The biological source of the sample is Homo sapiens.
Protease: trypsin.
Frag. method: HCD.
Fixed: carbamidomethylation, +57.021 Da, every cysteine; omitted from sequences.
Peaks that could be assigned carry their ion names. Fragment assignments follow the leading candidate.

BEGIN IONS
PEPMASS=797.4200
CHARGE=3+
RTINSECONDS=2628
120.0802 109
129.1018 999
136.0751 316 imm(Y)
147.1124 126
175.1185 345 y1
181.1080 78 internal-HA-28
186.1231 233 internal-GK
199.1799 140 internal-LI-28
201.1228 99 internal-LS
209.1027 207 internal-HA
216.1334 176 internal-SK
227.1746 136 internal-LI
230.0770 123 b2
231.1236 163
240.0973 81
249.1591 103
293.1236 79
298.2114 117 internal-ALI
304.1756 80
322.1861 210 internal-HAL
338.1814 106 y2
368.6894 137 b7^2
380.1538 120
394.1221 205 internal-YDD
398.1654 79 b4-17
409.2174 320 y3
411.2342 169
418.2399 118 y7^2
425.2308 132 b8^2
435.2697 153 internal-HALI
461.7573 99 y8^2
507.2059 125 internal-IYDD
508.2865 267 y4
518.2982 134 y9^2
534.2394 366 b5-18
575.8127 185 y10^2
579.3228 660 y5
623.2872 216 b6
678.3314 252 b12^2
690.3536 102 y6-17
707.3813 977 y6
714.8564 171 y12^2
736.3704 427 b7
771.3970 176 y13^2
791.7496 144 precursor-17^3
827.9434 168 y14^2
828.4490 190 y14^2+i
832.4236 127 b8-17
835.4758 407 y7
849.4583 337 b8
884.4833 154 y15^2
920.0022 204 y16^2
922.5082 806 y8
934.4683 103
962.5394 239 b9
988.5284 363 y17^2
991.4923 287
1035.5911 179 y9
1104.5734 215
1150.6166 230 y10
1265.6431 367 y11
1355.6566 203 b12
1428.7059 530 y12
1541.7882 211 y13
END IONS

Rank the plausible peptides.
DNGKHALIIYDDLSKQAVAYR
Certainty: 0.99
Not ruled out: n/a